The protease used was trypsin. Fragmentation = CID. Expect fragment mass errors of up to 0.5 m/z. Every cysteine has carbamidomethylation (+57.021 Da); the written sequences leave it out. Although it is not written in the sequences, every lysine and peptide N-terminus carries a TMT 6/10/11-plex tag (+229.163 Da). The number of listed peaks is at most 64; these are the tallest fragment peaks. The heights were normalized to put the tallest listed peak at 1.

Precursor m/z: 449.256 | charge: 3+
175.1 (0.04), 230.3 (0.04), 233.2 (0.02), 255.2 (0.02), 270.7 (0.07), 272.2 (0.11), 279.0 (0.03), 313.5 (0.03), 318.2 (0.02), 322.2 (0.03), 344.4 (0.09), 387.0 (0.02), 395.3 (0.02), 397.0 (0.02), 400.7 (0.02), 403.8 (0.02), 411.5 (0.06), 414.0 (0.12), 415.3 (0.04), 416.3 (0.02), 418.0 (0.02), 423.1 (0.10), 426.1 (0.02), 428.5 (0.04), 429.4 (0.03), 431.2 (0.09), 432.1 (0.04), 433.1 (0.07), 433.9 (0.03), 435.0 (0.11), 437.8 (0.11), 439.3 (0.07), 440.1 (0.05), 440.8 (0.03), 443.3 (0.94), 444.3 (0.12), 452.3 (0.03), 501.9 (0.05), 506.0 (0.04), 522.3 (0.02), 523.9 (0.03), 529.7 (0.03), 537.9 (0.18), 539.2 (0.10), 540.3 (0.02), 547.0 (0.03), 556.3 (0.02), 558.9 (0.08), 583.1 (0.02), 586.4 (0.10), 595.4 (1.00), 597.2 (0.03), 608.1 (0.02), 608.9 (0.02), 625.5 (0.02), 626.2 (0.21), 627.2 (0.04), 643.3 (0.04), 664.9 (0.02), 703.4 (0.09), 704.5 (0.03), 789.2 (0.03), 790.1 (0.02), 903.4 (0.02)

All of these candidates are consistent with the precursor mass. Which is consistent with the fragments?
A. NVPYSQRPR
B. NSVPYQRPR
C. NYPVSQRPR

Answer: A
Count the b and y ions that match: 18 for A, 12 for B and 13 for C.

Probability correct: 0.99
What each peak is: 175.1 is y1 | 272.2 is y2 | 322.2 is y5^2 | 403.8 is y6^2 | 415.3 is a2 | 443.3 is b2 | 444.3 is b2+i | 452.3 is y7^2 | 501.9 is y8^2 | 537.9 is b7^2 | 556.3 is y4 | 586.4 is b8^2 | 643.3 is y5 | 703.4 is b4 | 704.5 is b4+i